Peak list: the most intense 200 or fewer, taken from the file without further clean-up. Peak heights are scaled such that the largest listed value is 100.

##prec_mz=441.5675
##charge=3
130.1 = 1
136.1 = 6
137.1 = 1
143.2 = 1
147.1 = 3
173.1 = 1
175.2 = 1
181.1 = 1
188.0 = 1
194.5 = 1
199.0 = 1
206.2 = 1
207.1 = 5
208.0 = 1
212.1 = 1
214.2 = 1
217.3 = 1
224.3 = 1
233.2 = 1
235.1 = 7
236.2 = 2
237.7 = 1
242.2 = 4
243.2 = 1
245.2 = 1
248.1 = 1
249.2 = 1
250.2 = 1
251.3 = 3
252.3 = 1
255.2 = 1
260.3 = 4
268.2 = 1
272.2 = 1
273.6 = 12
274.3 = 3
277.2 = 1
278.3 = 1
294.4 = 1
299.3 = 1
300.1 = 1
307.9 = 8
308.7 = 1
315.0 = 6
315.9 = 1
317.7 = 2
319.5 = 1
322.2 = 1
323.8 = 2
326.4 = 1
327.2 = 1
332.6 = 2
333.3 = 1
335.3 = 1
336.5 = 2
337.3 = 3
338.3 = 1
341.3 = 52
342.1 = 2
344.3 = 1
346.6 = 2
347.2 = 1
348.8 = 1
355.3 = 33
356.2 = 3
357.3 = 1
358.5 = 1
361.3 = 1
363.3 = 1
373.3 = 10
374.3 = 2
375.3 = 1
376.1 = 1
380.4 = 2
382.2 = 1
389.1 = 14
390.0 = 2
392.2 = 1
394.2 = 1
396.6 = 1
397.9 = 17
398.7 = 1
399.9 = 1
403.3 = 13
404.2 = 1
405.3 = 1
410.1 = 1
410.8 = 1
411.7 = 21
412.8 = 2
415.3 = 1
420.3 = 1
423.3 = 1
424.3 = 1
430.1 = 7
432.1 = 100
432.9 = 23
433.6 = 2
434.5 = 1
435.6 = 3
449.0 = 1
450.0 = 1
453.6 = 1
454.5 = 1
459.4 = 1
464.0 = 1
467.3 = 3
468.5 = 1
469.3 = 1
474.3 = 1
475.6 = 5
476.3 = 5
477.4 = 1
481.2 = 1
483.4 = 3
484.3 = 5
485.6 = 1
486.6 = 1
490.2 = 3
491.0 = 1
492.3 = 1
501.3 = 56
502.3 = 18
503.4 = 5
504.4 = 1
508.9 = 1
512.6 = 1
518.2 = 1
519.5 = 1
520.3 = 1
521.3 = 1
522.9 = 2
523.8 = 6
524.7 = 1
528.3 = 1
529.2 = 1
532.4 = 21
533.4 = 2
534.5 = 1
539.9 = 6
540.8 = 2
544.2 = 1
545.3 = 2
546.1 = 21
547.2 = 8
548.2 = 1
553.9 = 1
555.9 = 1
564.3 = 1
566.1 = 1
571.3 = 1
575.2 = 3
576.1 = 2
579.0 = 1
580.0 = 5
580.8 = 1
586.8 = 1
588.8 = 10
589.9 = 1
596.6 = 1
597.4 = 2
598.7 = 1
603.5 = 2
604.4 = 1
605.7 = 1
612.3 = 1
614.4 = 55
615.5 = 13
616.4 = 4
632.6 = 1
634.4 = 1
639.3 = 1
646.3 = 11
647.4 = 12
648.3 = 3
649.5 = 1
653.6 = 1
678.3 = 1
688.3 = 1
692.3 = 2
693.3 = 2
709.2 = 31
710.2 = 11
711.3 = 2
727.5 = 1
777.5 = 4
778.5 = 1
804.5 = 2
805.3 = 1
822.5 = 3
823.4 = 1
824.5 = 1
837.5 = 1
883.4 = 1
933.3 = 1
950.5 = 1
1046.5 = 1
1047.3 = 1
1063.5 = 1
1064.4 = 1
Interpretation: EELELYQTGIK, 98%
Modified residues: none; Molecular formula: C59H95N13O21; Calculated mass: 1321.6765 Da; Share of listed intensity explained: 43%; Precursor neutral mass: 1321.681 Da
Peak labels: 136.1 [imm. Y]; 147.1 [y(1)]; 260.3 [y(2)]; 273.6 [y(5)^2]; 307.9 [b(5)^2]; 355.3 [y(6)^2]; 389.1 [b(6)^2]; 411.7 [y(7)^2]; 476.3 [y(8)^2]; 501.3 [b(4)]; 502.3 [b(4)+i]; 532.4 [b(9)^2]; 546.1 [y(5)]; 547.2 [y(5)+i]; 614.4 [b(5)]; 615.5 [b(5)+i]; 709.2 [y(6)]; 710.2 [y(6)+i]; 777.5 [b(6)]; 778.5 [b(6)+i]; 822.5 [y(7)]; 823.4 [y(7)+i]

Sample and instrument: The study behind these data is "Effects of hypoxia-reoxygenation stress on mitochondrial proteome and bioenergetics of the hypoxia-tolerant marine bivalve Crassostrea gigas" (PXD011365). The origin of the sample is Magallana gigas. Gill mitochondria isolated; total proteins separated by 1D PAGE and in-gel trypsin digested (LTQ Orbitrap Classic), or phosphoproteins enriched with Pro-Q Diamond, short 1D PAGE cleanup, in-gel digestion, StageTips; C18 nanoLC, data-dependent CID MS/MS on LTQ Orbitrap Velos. Digestion enzyme: trypsin. MS2 resolution: low (0.5 m/z tolerance).